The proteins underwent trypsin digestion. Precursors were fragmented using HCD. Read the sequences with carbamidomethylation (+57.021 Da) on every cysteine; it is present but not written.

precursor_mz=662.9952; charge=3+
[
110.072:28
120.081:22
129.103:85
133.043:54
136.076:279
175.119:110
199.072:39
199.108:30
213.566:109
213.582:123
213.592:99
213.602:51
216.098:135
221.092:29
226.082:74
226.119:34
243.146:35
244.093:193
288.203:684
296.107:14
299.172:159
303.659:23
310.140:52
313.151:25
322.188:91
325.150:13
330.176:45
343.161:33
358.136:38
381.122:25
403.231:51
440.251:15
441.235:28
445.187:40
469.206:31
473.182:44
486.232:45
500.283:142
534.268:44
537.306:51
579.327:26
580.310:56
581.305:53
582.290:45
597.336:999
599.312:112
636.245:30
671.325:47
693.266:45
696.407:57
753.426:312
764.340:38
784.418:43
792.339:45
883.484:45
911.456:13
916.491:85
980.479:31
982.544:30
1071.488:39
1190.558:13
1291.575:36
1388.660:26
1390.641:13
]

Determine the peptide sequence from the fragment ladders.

At charge 3+, a precursor m/z of 662.9952 gives a neutral mass of 1985.964 Da.

y series, read from the C-terminus, starting from water plus a proton (19.018):
y1 175.119: +156.101 = R
y2 288.203: +113.084 = L/I
y3 403.231: +115.028 = D
y4 500.283: +97.052 = P
y5 597.336: +97.053 = P
y6 696.407: +99.071 = V
y7 753.426: +57.019 = G
y8 916.491: +163.065 = Y
y 1190.558: +274.067 = a gap consistent with C(+57.02) + N
y 1388.660: +198.102 = a gap consistent with P + T
Taking the last y ion from MH+ leaves 598.31 = a stretch that the mass alone does not identify

b series, read from the N-terminus, beginning at a proton (1.007):
b2 244.093: +243.086 = a gap consistent with D + Q, or E + N, or G + W
b3 358.136: +114.043 = N
b4 486.232: +128.096 = K
b5 599.312: +113.080 = L/I
b 911.456: +312.144 = a stretch that the mass alone does not identify
b 1071.488: +160.032 = C(+57.02)
b 1291.575: +220.087 = a gap consistent with G + Y
b 1390.641: +99.066 = V

b 911.456 plus y 1190.558 differs from the neutral mass plus two protons by 114.04 = a gap consistent with N, or G + G

From these steps alone: (243.086 Da)NKL(198.102 Da)(114.04 Da)CYGVPPDLR. Any L could be I.

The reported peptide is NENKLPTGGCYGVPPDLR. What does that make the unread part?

NE accounts for the 243.086 gap (calc. 243.086).
PT accounts for the 198.102 gap (calc. 198.100).
GG accounts for the 114.04 gap (calc. 114.043).
Whole peptide: calculated 1985.963 Da, measured 1985.964.

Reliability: secure, 99%
Ions assigned:
133.043 → Imm-C(cam)
136.076 → Imm-Y
175.119 → y1
199.108 → int(PT)
216.098 → a2
221.092 → int(YG)
226.082 → b2-H2O
243.146 → int(NK)
244.093 → b2
288.203 → y2
299.172 → y5++
310.140 → int(PPD)
313.151 → int(PTGG)
358.136 → b3
381.122 → int(GCY)
403.231 → y3
469.206 → b4-NH3
473.182 → int(PTGGC)
486.232 → b4
500.283 → y4
579.327 → y5-H2O
580.310 → y5-NH3
581.305 → b5-H2O
582.290 → b5-NH3
597.336 → y5
599.312 → b5
636.245 → int(PTGGCY)
696.407 → y6
753.426 → y7
911.456 → b9
916.491 → y8
1071.488 → b10
1190.558 → y11
1291.575 → b12
1388.660 → y13
1390.641 → b13